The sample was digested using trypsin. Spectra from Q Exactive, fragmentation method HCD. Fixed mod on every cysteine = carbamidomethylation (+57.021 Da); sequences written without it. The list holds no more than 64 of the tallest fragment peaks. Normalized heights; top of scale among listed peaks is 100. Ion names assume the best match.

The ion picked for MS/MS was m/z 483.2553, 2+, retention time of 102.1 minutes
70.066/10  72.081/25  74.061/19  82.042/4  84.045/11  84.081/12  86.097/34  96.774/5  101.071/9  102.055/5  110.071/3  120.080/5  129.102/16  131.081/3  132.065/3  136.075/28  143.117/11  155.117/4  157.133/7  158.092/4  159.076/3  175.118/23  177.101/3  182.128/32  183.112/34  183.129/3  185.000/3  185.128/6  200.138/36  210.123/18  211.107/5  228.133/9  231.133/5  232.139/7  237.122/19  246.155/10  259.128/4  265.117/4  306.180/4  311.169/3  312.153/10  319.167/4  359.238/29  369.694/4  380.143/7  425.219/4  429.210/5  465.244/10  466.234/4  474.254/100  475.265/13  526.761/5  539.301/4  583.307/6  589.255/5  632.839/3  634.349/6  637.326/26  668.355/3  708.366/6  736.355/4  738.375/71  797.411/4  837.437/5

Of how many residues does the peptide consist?
Residue count: 8.

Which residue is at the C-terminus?
Arginine, written R.

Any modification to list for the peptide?
Modifications to report: none.

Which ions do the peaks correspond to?
immonium V at 72.081, immonium T at 74.061, immonium Q-NH3 at 84.045, immonium L/I at 86.097, a1 at 101.071, immonium Y at 136.075, int(LA-CO) at 157.133, y1-NH3 at 158.092, y1 at 175.118, int(LA) at 185.128, a2 at 200.138, b2-H2O at 210.123, b2-NH3 at 211.107, b2 at 228.133, int(TY-CO) at 237.122, y2 at 246.155, int(TY) at 265.117, b3-H2O at 311.169, b3-NH3 at 312.153, y5++ at 319.167, y3 at 359.238, y6++ at 369.694, int(TYD) at 380.143, p-H2O++ at 474.254, b5-H2O at 589.255, y5 at 637.326, y6 at 738.375, y7 at 837.437

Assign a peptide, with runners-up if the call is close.
1) QVTYDLAR	99%

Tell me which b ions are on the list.
b2.

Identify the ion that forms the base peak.
The peak at m/z 474.254 is p-H2O++: the whole peptide after loss of water.

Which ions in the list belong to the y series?
y1, y2, y3, y5, y6 and y7.

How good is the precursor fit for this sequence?
Error -1.8 ppm vs. calculated m/z 483.2562.